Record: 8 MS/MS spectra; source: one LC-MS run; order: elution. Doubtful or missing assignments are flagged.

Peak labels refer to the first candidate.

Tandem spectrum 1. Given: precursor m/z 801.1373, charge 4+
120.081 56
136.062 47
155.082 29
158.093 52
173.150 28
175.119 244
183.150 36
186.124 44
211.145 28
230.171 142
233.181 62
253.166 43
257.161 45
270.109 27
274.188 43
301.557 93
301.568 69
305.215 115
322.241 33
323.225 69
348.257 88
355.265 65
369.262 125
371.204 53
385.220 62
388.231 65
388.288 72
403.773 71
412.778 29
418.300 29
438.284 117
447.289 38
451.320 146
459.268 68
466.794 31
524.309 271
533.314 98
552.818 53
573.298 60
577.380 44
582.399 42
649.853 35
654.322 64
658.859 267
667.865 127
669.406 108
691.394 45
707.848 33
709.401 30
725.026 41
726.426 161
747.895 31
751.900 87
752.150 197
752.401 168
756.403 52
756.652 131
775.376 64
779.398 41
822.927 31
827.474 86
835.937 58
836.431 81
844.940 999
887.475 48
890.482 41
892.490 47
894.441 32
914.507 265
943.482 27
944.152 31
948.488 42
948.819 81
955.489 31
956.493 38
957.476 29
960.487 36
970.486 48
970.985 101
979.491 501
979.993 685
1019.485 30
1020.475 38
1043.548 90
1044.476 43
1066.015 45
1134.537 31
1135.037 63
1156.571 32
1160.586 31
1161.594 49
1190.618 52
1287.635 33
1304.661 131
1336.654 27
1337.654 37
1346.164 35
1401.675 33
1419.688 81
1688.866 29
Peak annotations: y1 175.119 | y2 274.188 | y3 388.231 | y4 459.268 | y6 669.406 | y7 726.426 | y8 827.474 | y9 914.507 | y10 1043.548 | y11 1190.618 | y12 1304.661 | y13 1419.688 | y15 1688.866 | y15²⁺ 844.940 | y18²⁺ 979.491 | b1²⁺ 369.262 | y1-NH3 158.093 | y2-NH3 257.161 | y3-NH3 371.204 | y7-NH3 709.401 | y12-NH3 1287.635 | y13-H2O 1401.675 | y14-H2O²⁺ 779.398 | y15-H2O²⁺ 835.937 | y15-NH3²⁺ 836.431 | y18-H2O²⁺ 970.486 | y18-NH3²⁺ 970.985 | b2-H3PO4²⁺ 403.773 | b5-H3PO4²⁺ 573.298 | b8-H3PO4²⁺ 707.848 | internal GP 155.082 | internal PL-CO 183.150 | internal PL 211.145 | internal DGP 270.109 | internal DLR 385.220 | immonium F 120.081 | whole tag 305.215 | y18²⁺ isotope 979.993
Candidate peptides:
- [TMTpro]-K[TMTpro]S[Phospho]S[Phospho]GDGPDLRDNFESTGPLANVR as its M+1 isotope, high
Backbone bonds with an ion: 15 of 22 | Species: Mus musculus

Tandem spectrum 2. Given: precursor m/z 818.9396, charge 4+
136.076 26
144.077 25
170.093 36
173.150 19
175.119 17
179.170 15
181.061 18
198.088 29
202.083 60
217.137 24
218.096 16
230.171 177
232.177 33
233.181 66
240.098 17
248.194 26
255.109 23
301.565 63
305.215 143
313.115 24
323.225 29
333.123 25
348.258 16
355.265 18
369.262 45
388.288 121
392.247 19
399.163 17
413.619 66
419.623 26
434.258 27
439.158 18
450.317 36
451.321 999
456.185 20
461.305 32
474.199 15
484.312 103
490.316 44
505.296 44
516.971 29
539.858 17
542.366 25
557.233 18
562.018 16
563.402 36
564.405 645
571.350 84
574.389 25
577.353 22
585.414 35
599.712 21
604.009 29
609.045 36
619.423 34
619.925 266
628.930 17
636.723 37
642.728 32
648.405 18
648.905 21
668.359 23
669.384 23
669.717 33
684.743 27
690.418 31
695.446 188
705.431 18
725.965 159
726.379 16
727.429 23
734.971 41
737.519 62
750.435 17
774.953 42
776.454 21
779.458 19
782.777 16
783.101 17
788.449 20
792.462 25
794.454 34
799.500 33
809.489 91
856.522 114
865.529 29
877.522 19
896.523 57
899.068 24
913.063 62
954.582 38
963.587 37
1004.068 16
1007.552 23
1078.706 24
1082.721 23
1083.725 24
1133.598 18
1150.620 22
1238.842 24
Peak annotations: y1 451.321 | y2 564.405 | y3 695.446 | y4 809.489 | y5 896.523 | b1 737.519 | b1²⁺ 369.262 | b2²⁺ 585.414 | b5²⁺ 774.953 | b5³⁺ 516.971 | b7³⁺ 604.009 | y4-NH3 792.462 | y6-NH3 1007.552 | y8-H3PO4 1150.620 | b3-H3PO4 1238.842 | b3-H3PO4²⁺ 619.925 | b5-H3PO4²⁺ 725.965 | b6-H3PO4²⁺ 799.500 | b7-H3PO4²⁺ 856.522 | b8-H3PO4²⁺ 913.063 | b9-H3PO4²⁺ 963.587 | b9-NH3²⁺ 1004.068 | internal SN 202.083 | internal SNM 333.123 | internal LTGS[Phospho] 439.158 | internal PDFN 474.199 | whole tag 305.215
Candidate peptides:
- [TMTpro]-K[TMTpro]K[TMTpro]S[Phospho]PDFNLTGS[Phospho]QSNMLK[TMTpro] as its M+1 isotope, fairly high
- [TMTpro]-K[TMTpro]K[TMTpro]S[Phospho]PDFNLT[Phospho]GSQSNMLK[TMTpro] as its M+1 isotope, very low
Same sequence; the site is what is uncertain.
Backbone bonds with an ion: 9 of 16 | Species: Mus musculus

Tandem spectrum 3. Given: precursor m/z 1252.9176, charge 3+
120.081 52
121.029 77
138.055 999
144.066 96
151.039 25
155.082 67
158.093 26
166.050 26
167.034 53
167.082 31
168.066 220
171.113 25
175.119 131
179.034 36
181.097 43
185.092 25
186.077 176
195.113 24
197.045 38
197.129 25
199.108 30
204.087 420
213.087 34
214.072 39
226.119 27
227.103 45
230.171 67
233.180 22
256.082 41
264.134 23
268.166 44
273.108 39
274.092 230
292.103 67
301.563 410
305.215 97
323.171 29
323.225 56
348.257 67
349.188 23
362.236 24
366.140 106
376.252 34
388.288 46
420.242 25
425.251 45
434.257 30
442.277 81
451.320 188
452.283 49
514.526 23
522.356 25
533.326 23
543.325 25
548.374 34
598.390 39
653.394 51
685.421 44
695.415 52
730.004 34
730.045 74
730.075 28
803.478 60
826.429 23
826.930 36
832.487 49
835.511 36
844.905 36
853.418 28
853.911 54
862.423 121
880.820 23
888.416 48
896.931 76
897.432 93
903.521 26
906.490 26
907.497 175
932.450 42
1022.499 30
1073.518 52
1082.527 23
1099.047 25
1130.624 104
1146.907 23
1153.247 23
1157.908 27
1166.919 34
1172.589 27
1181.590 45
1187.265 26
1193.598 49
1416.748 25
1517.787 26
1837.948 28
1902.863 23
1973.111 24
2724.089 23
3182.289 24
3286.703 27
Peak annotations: y1 175.119 | y4 442.277 | y5 543.325 | y7 803.478 | y10 1130.624 | b1 452.283 | b3 695.415 | b5 907.497 | y1-NH3 158.093 | y4-NH3 425.251 | b12-H3PO4²⁺ 853.418 | b13-H3PO4²⁺ 896.931 | b14-H3PO4²⁺ 932.450 | immonium F 120.081 | whole tag 305.215 | b13-H3PO4²⁺ isotope 897.432
Candidate peptides:
- [TMTpro]-FSRPDES[Phospho]SQNRDSAPTTPTS[Phospho]PTEFLTPGLR as its M+1 isotope, very low
- [TMTpro]-FSRPDESSQNRDS[Phospho]APTTPTS[Phospho]PTEFLTPGLR as its M+1 isotope, very low
- [TMTpro]-FSRPDESS[Phospho]QNRDSAPTTPTS[Phospho]PTEFLTPGLR as its M+1 isotope, very low
- [TMTpro]-FSRPDES[Phospho]SQNRDSAPTT[Phospho]PTSPTEFLTPGLR as its M+1 isotope, very low
Same sequence; the site is what is uncertain.

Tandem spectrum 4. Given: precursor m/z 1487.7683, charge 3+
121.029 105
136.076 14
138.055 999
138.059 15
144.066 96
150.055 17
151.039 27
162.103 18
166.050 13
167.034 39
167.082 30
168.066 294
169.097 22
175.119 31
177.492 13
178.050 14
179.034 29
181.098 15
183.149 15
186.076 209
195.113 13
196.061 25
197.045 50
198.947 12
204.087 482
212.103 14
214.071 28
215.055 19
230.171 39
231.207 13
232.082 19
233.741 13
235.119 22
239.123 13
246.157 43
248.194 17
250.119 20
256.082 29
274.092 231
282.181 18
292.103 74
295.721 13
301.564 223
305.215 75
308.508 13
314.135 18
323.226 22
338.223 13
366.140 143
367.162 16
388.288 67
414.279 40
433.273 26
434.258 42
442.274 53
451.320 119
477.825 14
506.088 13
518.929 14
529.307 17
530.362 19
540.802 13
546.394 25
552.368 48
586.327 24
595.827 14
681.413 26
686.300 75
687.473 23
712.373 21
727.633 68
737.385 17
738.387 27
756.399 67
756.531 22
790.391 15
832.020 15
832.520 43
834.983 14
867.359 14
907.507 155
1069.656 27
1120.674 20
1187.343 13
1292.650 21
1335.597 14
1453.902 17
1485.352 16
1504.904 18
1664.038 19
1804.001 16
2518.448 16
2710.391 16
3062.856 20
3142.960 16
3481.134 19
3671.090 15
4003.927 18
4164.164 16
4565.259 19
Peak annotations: y1 451.320 | y2 552.368 | y3 681.413 | y5 907.507 | y9²⁺ 832.020 | b1 442.274 | b2 529.307 | b3 586.327 | y19-NH3 2710.391 | b5-H3PO4 756.399 | a1 414.279 | whole tag 305.215 | y9²⁺ isotope 832.520
Candidate peptides:
- [TMTpro]-HSGTS[Phospho]PQASPALLTEEGS[Phospho]PTAPTDPILK[TMTpro]PEETK[TMTpro] as its M+2 isotope, very low
- [TMTpro]-HSGTS[Phospho]PQAS[Phospho]PALLTEEGSPTAPTDPILK[TMTpro]PEETK[TMTpro] as its M+2 isotope, very low
- [TMTpro]-HSGTS[Phospho]PQASPALLTEEGSPTAPT[Phospho]DPILK[TMTpro]PEETK[TMTpro] as its M+2 isotope, very low
- [TMTpro]-HSGTSPQAS[Phospho]PALLTEEGS[Phospho]PTAPTDPILK[TMTpro]PEETK[TMTpro] as its M+2 isotope, very low
Same sequence; the site is what is uncertain.

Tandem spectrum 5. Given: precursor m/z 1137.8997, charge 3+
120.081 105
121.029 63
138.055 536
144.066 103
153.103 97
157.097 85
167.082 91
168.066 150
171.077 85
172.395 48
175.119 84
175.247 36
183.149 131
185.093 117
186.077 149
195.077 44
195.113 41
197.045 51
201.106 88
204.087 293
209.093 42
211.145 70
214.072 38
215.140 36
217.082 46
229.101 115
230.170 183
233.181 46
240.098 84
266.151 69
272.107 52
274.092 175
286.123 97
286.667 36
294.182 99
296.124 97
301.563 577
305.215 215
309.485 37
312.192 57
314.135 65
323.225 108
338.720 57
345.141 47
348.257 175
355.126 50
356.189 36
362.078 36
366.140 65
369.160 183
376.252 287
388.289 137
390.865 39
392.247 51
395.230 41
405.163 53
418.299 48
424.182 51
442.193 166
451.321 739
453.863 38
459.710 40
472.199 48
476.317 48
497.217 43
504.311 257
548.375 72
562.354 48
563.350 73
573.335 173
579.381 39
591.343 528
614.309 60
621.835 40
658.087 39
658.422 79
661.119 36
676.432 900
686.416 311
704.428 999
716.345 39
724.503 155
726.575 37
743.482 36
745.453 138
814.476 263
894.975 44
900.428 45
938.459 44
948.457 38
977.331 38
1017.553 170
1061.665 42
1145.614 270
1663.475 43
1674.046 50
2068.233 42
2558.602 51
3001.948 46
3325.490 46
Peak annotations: y1 451.321 | y2 579.381 | y3 676.432 | y3²⁺ 338.720 | b1 376.252 | b2 504.311 | b3 591.343 | b4 704.428 | b7 1017.553 | b8 1145.614 | y2-NH3 562.354 | y3-H2O 658.422 | y4-H3PO4 745.453 | b3-H2O 573.335 | b4-H2O 686.416 | a1 348.257 | a2 476.317 | a3 563.350 | internal PS-CO 157.097 | internal PS-H2O 167.082 | internal LP-CO 183.149 | internal PS 185.093 | internal PM-CO 201.106 | internal LP 211.145 | internal LT 215.140 | internal SE 217.082 | internal PM 229.101 | internal PMG 286.123 | internal PLT-H2O 294.182 | internal PSE-H2O 296.124 | internal PLT 312.192 | internal PSE 314.135 | internal SEQ 345.141 | internal TTSD 405.163 | internal PSEQ 442.193 | immonium F 120.081 | whole tag 305.215
Candidate peptides:
- [TMTpro]-AQSLPSEQPMGTFSPLTTSDTSS[Phospho]PQK[TMTpro] as its M+1 isotope, medium

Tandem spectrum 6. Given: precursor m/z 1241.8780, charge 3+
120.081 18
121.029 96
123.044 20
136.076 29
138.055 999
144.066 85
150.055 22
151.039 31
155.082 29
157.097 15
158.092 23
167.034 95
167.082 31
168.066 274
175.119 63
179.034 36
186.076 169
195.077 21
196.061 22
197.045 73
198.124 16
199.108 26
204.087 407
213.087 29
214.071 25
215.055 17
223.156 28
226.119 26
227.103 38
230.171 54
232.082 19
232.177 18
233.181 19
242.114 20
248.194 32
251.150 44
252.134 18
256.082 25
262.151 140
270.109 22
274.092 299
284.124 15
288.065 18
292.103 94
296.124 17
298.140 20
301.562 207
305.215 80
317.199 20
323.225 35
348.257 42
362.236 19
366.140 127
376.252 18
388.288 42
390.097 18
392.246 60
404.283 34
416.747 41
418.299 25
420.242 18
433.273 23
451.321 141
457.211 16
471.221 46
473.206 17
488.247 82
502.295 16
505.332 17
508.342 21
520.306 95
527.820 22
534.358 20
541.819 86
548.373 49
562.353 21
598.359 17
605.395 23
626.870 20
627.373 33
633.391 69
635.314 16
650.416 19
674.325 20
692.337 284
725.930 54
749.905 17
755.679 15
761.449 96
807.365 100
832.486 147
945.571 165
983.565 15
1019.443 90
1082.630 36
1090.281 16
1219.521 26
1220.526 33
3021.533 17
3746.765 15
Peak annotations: y1 175.119 | y2 262.151 | y4 488.247 | y5 635.314 | y6 692.337 | y7 807.365 | y9 1019.443 | y11 1219.521 | b1 392.246 | b2 520.306 | b3 633.391 | b4 761.449 | b5 832.486 | b6 945.571 | b7 1082.630 | b7²⁺ 541.819 | b8²⁺ 598.359 | b9²⁺ 626.870 | b11²⁺ 749.905 | y1-NH3 158.092 | y4-NH3 471.221 | y6-H2O 674.325 | b2-H2O 502.295 | a3 605.395 | internal PGD 270.109 | internal AEP 298.140 | immonium F 120.081 | whole tag 305.215 | b9²⁺ isotope 627.373 | y11 isotope 1220.526
Candidate peptides:
- [TMTpro]-SQLQALHIGMDS[Phospho]SSIGS[Phospho]GPGDAEPDDGFPESR as its M+2 isotope, very low
- [TMTpro]-SQLQALHIGMDSSS[Phospho]IGS[Phospho]GPGDAEPDDGFPESR as its M+2 isotope, very low
- [TMTpro]-SQLQALHIGMDSS[Phospho]SIGS[Phospho]GPGDAEPDDGFPESR as its M+2 isotope, very low
- [TMTpro]-SQLQALHIGMDS[Phospho]SS[Phospho]IGSGPGDAEPDDGFPESR as its M+2 isotope, very low
Same sequence; the site is what is uncertain.

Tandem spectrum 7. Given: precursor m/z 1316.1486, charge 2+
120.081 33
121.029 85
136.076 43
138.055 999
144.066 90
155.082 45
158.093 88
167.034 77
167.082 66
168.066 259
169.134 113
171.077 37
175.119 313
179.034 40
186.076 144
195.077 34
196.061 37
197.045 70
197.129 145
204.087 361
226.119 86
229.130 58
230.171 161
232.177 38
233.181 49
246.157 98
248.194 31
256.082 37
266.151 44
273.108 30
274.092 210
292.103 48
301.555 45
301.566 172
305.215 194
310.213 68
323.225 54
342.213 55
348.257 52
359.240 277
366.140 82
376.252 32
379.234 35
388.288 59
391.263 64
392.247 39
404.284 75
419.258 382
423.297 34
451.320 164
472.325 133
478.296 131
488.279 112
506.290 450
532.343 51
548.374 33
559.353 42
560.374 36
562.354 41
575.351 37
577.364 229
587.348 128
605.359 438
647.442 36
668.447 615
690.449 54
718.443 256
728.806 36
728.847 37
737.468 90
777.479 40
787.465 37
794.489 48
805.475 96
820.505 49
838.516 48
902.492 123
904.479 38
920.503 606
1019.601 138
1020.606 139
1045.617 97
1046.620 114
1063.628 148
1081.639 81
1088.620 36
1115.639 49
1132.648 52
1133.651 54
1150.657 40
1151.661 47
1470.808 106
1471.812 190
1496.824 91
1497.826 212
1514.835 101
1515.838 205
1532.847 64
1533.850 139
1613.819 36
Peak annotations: y1 175.119 | y2 246.157 | y3 359.240 | y4 472.325 | y6 668.447 | b1 419.258 | b2 506.290 | b3 605.359 | b4 718.443 | b5 805.475 | b6 920.503 | y1-NH3 158.093 | y2-NH3 229.130 | y3-NH3 342.213 | y7-H3PO4 737.468 | y8-H3PO4 838.516 | y10-H3PO4 1063.628 | b2-H2O 488.279 | b3-H2O 587.348 | b5-H2O 787.465 | b6-H2O 902.492 | a1 391.263 | a2 478.296 | a3 577.364 | a4 690.449 | a5 777.479 | internal PG 155.082 | internal PV-CO 169.134 | internal PV 197.129 | internal PQ 226.119 | internal PVI 310.213 | internal PVIL 423.297 | whole tag 305.215
Candidate peptides:
- [TMTpro]-NSVLSDPGLDS[Phospho]PQTS[Phospho]PVILAR as its M+1 isotope, fairly high
Backbone bonds with an ion: 11 of 20 | Species: Mus musculus

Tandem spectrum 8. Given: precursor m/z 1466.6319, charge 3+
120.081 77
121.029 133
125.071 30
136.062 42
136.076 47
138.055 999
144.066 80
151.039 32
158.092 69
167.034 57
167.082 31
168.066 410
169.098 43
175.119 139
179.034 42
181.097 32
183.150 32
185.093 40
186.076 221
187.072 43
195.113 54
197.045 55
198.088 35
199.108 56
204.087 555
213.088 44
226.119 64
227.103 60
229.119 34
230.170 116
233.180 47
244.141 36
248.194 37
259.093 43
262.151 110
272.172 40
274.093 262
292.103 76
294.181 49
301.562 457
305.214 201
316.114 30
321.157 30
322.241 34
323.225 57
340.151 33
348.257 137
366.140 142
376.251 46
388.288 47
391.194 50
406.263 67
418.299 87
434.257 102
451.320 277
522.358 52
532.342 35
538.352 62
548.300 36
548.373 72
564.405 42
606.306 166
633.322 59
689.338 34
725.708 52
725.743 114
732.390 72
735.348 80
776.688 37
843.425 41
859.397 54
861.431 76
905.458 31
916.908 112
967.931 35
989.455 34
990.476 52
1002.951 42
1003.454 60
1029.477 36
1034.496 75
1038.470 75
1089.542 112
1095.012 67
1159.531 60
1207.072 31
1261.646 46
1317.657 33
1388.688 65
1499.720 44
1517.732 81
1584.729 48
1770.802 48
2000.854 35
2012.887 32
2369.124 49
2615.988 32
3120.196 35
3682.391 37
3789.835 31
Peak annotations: y1 175.119 | y2 262.151 | y3 391.194 | y5 633.322 | y6 732.390 | y7 861.431 | y8 990.476 | y9 1089.542 | y11 1317.657 | y12 1388.688 | y13 1517.732 | b1 434.257 | b3 606.306 | b4 735.348 | b6 905.458 | b7 1034.496 | b13²⁺ 859.397 | b14²⁺ 916.908 | b16²⁺ 1002.951 | b17²⁺ 1038.470 | b18²⁺ 1095.012 | b19²⁺ 1159.531 | y1-NH3 158.092 | y2-H2O 244.141 | y7-H2O 843.425 | y13-H2O 1499.720 | b20-H2O²⁺ 1207.072 | a1 406.263 | internal EGE 316.114 | whole tag 305.214 | b16²⁺ isotope 1003.454
Candidate peptides:
- [TMTpro]-EGDELGEGERPEDDTAAIELS[Phospho]S[Phospho]DEAVEVEEVIEESR as its M+1 isotope, high
Backbone bonds with an ion: 22 of 35 | Species: Mus musculus

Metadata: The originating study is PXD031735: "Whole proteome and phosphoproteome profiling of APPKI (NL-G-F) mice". The biological source of the sample is Mus musculus. Brain proteome and phosphoproteome of APP knock-in (NL-G-F) mice were profiled with TMT labelling and compared with wild type controls to understand molecular changes in amyloid pathology. Conditions of this sample: material: brain. For digestion, trypsin was used. Fragmentation: HCD; instrument: Q Exactive HF.